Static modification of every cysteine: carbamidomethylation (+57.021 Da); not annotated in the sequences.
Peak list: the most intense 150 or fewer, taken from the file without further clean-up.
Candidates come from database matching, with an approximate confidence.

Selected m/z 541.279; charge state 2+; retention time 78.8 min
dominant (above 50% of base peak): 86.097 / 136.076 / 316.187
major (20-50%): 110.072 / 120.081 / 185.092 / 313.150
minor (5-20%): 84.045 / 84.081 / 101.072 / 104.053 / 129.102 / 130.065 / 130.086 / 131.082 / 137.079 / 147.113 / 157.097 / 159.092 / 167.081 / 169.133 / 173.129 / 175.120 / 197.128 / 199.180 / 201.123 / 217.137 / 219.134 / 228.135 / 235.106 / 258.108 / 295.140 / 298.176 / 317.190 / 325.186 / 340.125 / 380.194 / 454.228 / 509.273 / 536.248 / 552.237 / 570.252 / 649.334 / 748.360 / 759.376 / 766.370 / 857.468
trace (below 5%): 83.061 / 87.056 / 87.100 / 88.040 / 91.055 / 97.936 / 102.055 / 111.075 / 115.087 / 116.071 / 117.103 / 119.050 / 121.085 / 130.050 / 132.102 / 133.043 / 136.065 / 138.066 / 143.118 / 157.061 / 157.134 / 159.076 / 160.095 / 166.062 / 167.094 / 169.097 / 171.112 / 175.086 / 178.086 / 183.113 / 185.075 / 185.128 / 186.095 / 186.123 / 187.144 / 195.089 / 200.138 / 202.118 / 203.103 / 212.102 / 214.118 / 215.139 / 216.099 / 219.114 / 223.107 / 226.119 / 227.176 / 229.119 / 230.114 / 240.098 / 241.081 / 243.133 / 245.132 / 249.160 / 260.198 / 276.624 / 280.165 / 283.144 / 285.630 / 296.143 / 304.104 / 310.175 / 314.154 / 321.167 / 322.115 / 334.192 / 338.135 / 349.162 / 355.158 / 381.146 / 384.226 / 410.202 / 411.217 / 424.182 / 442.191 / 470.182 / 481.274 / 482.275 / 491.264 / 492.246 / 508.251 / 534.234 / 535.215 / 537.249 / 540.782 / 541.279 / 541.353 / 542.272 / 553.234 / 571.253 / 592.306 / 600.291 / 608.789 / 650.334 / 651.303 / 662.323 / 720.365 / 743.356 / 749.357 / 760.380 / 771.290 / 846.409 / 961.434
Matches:
- QEPSQPVPSL [99%]
Monoisotopic mass: 1080.5451 Da | Intensity explained: 41% | Cleavages seen: 7 of 9 | Source protein: 40S ribosomal protein S3 (NEMVEDRAFT_v1g158071, A7RFX1) | Order not shown by the fragments: Q1-E2, P6-V7
Marked peaks:
ion	m/z
y_3	316.187
immonium L/I	86.097
int(PSQ)	313.150
b_5	570.252
y_2	219.134
int(PSQ-H2O)	295.140
y_3 isotope	317.190
a_1	101.072
b_5-H2O	552.237
b_2	258.108
immonium E-H2O	84.045
int(PSQPV)	509.273
b_7-H2O	748.360
b_7	766.370
y_2-H2O	201.123
y_3-H2O	298.176
int(QPV)	325.186
immonium E	102.055
b_7-H2O isotope	749.357
b_5 isotope	571.253
y_1	132.102
immonium L/I isotope	87.100
b_2-H2O	240.098
b_2-NH3	241.081
a_2	230.114
b_4-H2O	424.182
int(PSQ-H2O) isotope	296.143
b_8-NH3	846.409
b_3	355.158
b_3-NH3	338.135
int(PSQ) isotope	314.154
p^2	541.279
b_4	442.191
int(PSQP)	410.202

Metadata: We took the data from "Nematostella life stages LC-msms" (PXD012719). Source species: Nematostella vectensis. Digestion was done with trypsin. Spectra were recorded on Q Exactive using HCD fragmentation.